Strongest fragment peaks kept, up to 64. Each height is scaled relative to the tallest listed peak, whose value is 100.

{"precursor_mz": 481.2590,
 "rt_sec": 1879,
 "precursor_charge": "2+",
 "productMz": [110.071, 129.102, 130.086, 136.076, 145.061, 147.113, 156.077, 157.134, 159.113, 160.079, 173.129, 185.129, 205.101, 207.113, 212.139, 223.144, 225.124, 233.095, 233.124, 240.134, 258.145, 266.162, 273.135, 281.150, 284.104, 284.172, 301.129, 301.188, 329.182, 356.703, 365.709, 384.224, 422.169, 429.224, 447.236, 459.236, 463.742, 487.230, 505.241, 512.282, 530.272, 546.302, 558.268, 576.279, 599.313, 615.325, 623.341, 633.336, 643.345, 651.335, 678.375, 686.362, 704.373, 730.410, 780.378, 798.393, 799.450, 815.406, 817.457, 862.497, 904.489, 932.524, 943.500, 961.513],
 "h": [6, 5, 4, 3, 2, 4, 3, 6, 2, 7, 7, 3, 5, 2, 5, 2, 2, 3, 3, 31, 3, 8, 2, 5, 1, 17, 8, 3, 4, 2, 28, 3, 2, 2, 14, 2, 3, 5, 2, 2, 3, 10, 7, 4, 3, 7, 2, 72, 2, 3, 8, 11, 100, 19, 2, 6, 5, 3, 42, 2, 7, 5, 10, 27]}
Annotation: 147.113 (y1), 284.172 (y2), 447.236 (y3), 546.302 (y4), 633.336 (y5), 704.373 (y6), 817.457 (y7), 904.489 (y8), 145.061 (b2), 258.145 (b3), 329.182 (b4), 815.406 (b8), 129.102 (y1-H2O), 130.086 (y1-NH3), 266.162 (y2-H2O), 429.224 (y3-H2O), 615.325 (y5-H2O), 686.362 (y6-H2O), 799.450 (y7-H2O), 240.134 (b3-H2O), 301.188 (a4), 961.513 (precursor), 157.134 (int LA-CO), 185.129 (int LA), 273.135 (int YH-CO), 301.129 (int YH), 487.230 (int SVYH), 110.071 (imm H), 136.076 (imm Y)
Match: GSLASVYHK (very strong, 99%)
Mods: none
Formula: C43H68N12O13
Calculated mass: 960.5029 Da
Bond coverage: 8 of 8
Protein's organism: Homo sapiens

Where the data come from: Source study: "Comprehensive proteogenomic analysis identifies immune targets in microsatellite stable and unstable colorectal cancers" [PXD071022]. Origin (species): Homo sapiens. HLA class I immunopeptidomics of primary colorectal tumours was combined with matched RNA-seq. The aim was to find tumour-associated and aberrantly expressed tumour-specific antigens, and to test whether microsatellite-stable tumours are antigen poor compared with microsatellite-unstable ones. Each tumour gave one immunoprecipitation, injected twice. Sample preparation did not include digestion with a protease. Measured on Orbitrap Ascend.